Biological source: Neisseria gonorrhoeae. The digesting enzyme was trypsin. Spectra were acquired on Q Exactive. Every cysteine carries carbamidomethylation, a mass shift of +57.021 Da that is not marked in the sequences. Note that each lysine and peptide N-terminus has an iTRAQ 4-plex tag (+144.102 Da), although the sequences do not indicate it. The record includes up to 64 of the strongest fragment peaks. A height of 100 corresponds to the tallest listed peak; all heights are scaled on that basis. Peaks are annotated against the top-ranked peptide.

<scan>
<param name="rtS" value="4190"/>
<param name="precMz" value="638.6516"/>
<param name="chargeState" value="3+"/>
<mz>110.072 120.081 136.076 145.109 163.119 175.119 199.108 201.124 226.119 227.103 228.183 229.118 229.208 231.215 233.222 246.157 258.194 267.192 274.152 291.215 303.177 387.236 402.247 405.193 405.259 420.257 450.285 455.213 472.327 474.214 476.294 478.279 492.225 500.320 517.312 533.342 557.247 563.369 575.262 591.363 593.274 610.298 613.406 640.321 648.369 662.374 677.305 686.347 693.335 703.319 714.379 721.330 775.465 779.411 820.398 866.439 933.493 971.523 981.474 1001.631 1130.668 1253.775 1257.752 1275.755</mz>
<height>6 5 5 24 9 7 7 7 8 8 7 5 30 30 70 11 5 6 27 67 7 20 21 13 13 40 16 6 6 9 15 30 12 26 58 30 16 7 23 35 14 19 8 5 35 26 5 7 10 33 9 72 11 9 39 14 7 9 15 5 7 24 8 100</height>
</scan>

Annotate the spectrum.
y1 +K at 291.215, y2 +E at 420.257, y3 +I at 533.342, y4 +D at 648.369, y5 +M at 779.411, y6 +S at 866.439, y7 +D at 981.474, b1 +E at 274.152, b2 +M at 405.193, b3 +S at 492.225, b4 +T at 593.274, b5 +Q at 721.330, b6 +V at 820.398, b7 +L at 933.493, y2-18 at 402.247, b3-18 at 474.214, b4-18 at 575.262, b5-18 at 703.319, a1 at 246.157, a5 at 693.335, tag ion at 145.109

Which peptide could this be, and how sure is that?
EMSTQVLDSMDIEK
Estimated probability: 0.99
Another precursor seems to contribute: IGYLPQEPELDPEK (3+, m/z 639.35): b3 at 478.279, y3 at 517.312, b4 at 591.363, y7 at 971.523